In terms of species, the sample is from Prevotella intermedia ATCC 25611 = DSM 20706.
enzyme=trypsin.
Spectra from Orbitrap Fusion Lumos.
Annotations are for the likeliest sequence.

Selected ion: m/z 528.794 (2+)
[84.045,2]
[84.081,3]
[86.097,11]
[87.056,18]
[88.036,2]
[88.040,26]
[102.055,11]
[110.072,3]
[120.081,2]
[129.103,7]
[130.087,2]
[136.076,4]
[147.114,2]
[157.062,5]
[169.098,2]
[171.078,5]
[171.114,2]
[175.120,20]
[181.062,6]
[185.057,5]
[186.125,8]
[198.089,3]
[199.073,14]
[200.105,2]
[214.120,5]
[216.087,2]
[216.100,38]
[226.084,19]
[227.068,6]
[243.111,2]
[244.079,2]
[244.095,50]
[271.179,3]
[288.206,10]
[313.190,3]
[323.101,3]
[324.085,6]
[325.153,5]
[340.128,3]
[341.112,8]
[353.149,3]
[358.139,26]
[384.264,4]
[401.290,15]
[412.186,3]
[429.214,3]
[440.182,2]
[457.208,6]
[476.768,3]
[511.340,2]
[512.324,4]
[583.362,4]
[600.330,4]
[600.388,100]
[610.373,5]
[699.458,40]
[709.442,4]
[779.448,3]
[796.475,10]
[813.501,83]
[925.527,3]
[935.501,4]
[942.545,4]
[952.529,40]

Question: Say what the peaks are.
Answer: {"175.120": "y1+ +R", "288.206": "y2+ +L", "401.290": "y3+ +L", "600.388": "y5+ +AQ", "699.458": "y6+ +V", "813.501": "y7+ +N", "942.545": "y8+ +E", "244.095": "b2+ +NE", "358.139": "b3+ +N", "457.208": "b4+ +V", "271.179": "y2-NH3+", "384.264": "y3-NH3+", "511.340": "y4-H2O+", "512.324": "y4-NH3+", "583.362": "y5-NH3+", "796.475": "y7-NH3+", "925.527": "y8-NH3+", "226.084": "b2-H2O+", "227.068": "b2-NH3+", "340.128": "b3-H2O+", "341.112": "b3-NH3+", "440.182": "b4-NH3+", "87.056": "a1+", "216.100": "a2+", "429.214": "a4+", "171.114": "int VA", "186.125": "int NV-CO", "200.105": "int AQ", "214.120": "int NV", "313.190": "int AQL", "84.045": "E-H2O immonium", "86.097": "L/I immonium", "102.055": "E immonium"}

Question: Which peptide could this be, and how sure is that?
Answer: NENVAQLLR, probability 99%

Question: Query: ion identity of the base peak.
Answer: For m/z 600.388, the assignment is y5+: the last 5 residues (AQLLR), charge 1+.

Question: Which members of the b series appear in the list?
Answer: b2, b3 and b4.

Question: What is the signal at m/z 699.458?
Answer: m/z: 699.458 | Ion: y6+ | Description: the last 6 residues (VAQLLR), charge 1+